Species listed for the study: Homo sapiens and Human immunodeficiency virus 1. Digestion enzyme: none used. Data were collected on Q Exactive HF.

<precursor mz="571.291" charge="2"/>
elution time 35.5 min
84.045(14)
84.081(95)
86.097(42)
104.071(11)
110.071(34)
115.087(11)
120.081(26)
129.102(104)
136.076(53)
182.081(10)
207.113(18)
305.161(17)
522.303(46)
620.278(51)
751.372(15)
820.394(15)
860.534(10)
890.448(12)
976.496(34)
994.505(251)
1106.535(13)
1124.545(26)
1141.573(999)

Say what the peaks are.
y4 = 522.30; y6 +ND = 751.37; b5 = 620.28; b7 +TV = 820.39; b8 +R = 976.50; y2-NH3 = 305.16; y7-NH3 = 890.45; a2 = 207.11; p = 1141.57; immonium F = 120.08; immonium Y = 136.08

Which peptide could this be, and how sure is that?
YARNDTVRF
Posterior probability: 0.99

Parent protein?
DDB1- and CUL4-associated factor 1 (DCAF1, Q9Y4B6, Homo sapiens), residues 614 to 622.

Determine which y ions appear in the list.
y4 and y6.

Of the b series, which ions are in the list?
b5, b7 and b8.